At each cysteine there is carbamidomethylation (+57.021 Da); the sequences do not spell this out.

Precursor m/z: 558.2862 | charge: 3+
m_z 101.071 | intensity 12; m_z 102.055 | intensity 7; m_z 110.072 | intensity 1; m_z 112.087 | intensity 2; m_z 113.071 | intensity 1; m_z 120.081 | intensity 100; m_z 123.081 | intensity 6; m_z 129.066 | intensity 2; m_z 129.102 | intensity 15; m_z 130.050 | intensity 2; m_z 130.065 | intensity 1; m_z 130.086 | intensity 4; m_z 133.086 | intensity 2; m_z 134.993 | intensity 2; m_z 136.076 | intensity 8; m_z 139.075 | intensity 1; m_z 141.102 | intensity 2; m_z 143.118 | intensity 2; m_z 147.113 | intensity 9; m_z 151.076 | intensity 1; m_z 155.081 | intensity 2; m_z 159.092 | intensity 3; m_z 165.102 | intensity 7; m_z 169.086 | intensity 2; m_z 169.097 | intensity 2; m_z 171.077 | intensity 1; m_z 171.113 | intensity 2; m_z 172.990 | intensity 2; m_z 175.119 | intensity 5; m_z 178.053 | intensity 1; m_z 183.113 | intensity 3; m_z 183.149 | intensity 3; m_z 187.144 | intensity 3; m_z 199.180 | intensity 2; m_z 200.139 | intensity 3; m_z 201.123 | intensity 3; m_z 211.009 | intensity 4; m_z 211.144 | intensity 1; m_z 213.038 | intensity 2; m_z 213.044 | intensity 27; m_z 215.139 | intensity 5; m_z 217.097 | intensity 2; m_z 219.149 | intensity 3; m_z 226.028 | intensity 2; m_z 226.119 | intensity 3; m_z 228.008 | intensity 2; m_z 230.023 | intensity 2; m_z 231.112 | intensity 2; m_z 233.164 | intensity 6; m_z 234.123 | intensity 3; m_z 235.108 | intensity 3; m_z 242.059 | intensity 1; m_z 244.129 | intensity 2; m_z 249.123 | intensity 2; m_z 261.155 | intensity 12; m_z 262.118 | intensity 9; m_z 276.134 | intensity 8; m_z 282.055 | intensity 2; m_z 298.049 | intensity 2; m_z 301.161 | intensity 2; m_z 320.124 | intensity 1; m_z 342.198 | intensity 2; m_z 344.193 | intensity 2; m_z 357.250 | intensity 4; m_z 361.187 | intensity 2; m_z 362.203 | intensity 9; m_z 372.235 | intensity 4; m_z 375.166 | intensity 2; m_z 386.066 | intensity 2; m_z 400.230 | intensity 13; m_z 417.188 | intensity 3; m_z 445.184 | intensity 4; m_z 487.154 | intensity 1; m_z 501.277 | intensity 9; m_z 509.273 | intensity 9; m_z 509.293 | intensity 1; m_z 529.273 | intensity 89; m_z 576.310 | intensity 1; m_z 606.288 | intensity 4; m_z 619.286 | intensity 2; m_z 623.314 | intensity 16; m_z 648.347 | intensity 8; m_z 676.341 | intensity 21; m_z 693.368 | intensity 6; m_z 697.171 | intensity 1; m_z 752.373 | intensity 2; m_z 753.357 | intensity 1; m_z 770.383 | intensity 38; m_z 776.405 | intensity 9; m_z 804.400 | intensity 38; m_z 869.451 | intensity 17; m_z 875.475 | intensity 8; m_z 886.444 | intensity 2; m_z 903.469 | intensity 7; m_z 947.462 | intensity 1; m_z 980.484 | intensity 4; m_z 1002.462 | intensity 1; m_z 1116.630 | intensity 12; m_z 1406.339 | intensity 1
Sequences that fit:
  RGSVEFQVFNFTNK | 99%
PTMs: none
Explained intensity: 73%
Bond coverage: 11 of 13
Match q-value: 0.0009
From protein: Small ribosomal subunit protein uS15c (rps15, Q3C1P7)
Precursor neutral mass: 1671.837 Da
Interpreted peaks:
147.11,y1
261.16,y2
362.20,y3
509.27,y4
623.31,y5
770.38,y6
869.45,y7
301.16,b3
400.23,b4
529.27,b5
676.34,b6
804.40,b7
903.47,b8
129.10,y1-18
130.09,y1-17
244.13,y2-17
344.19,y3-18
606.29,y5-17
752.37,y6-18
753.36,y6-17
980.48,y8-17
886.44,b8-17
372.24,a4
501.28,a5
648.35,a6
776.41,a7
875.48,a8
231.11,internal-FT-18
234.12,internal-FN-28
249.12,internal-FT
262.12,internal-FN
276.13,internal-FQ
361.19,internal-VFN
101.07,immonium Q
102.06,immonium E
112.09,immonium R-17
120.08,immonium F

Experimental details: The sample was taken from Nicotiana benthamiana. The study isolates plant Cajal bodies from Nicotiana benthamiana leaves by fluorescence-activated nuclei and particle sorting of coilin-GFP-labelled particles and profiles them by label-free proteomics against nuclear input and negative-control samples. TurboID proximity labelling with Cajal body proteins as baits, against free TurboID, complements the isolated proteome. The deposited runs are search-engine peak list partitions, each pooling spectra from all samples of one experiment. Sample conditions: material: leaf; extract: streptavidin-enriched biotinylated proteins; treatment: biotin labelling; method: Q Exactive HF, top7; pooled peak list. Proteolysis: trypsin. These are deconvoluted peaks, so an ion of higher charge, the precursor included, can appear at its 1+ m/z.